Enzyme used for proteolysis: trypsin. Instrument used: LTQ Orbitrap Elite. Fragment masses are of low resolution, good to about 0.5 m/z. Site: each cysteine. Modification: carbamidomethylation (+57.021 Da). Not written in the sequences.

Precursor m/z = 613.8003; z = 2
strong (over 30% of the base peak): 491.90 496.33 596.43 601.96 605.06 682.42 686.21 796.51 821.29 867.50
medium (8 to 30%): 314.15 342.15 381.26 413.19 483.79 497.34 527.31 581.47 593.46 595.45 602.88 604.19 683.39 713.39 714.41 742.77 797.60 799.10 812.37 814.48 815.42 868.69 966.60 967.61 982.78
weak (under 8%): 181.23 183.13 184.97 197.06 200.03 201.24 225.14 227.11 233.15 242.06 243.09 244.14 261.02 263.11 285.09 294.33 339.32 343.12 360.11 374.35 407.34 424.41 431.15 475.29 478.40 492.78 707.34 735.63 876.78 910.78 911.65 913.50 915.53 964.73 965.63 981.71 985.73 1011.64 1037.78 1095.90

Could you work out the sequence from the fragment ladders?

Precursor: m/z 613.8003; charge: 2+; neutral mass: 1225.586 Da.

Here is the y series, read from the C-terminus and starting from water plus a proton (19.018):
y ion 181.23: +162.21 = a gap, left open
y ion 294.33: +113.10 = L/I
y ion 381.26: +86.93 = S
y ion 496.33: +115.07 = D
y ion 682.42: +186.09 = W
y ion 796.51: +114.09 = N
y ion 867.50: +70.99 = A
y ion 966.60: +99.10 = V
Step from the last y ion to MH+: 259.99 = a gap (could be E + M, or F + L/I, or L/I + M(+15.99), or P + Y, in either order)

b ions: N-terminus first, starting mass one proton (1.007):
b2 261.02: +260.01 = a gap (could be E + M, or F + L/I, or L/I + M(+15.99), or P + Y, in either order)
b3 360.11: +99.09 = V
b4 431.15: +71.04 = A

These singly charged ions give only part of the sequence: <gap 260.01>VANWDSL<gap 162.21>. Any L could be I.

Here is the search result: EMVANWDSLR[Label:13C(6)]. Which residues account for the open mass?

260.01 = EM (calculated 260.083)
162.21 = R[Label:13C(6)] (calculated 162.121)
Peptide mass: 1225.586 Da (calculated).

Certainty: near certain, 99%
Interpreted peaks: 605.06 is p-H2O 2+, 682.42 is y5, 796.51 is y6, 867.50 is y7, 496.33 is y4, 342.15 is b3-H2O, 483.79 is y8 2+, 713.39 is b6-H2O, 797.60 is y6 13C, 966.60 is y8, 868.69 is y7 13C, 381.26 is y3, 527.31 is b5-H2O, 413.19 is b4-H2O, 683.39 is y5 13C, 967.61 is y8 13C, 497.34 is y4 13C, 261.02 is b2, 478.40 is y4-H2O, 233.15 is a2, 360.11 is b3, 431.15 is b4, 294.33 is y2, 243.09 is b2-H2O, 181.23 is y1, 915.53 is b8-H2O